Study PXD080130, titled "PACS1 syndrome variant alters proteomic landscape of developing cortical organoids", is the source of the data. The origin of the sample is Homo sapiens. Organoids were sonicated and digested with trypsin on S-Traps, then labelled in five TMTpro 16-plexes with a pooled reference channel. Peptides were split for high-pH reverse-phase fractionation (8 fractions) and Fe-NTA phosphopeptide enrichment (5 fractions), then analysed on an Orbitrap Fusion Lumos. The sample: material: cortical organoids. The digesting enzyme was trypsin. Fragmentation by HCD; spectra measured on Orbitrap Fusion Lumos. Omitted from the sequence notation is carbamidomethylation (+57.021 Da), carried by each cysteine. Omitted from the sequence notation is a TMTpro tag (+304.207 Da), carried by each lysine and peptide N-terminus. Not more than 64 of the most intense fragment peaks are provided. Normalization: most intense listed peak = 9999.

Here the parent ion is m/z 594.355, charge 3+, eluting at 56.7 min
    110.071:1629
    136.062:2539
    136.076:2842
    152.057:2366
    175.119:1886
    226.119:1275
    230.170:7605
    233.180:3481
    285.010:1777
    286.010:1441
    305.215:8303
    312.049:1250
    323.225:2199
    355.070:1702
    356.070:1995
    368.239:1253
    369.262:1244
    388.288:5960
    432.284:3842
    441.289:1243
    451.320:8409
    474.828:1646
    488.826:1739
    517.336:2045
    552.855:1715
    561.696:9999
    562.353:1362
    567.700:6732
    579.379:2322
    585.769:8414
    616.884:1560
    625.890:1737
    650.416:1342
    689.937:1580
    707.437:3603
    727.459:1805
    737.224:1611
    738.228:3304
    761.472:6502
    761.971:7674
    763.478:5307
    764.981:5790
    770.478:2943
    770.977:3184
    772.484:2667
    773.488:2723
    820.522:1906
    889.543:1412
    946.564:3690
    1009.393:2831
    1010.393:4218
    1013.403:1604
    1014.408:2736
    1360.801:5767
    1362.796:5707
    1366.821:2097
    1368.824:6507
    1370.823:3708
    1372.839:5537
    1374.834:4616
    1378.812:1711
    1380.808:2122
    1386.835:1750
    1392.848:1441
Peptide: KGS(+79.97)LGAQK
Match probability: 99%
Also possible: none close
Molecular formula: C57[13C]21H137N14[15N]6O23P | Monoisotopic mass: 1780.0430 Da | Intensity explained: 26% | Bonds covered: 6 of 7 | Source protein: ADP-ribosylation factor GTPase-activating protein 3 (ARFGAP3, Q9NP61) | Observed mass: 1780.043 Da
Peak labels:
| m/z | ion |
|---|---|
| 305.215 | cleaved tag |
| 369.262 | b1++ |
| 432.284 | b3-H3PO4++ |
| 451.320 | y1 |
| 488.826 | b4-H3PO4++ |
| 517.336 | b5-H3PO4++ |
| 552.855 | b6-H3PO4++ |
| 561.696 | precursor-H3PO4+++ |
| 562.353 | y2-NH3 |
| 579.379 | y2 |
| 616.884 | b7-H3PO4++ |
| 650.416 | y3 |
| 707.437 | y4 |
| 820.522 | y5 |
| 889.543 | y6-H3PO4 |
| 946.564 | y7-H3PO4 |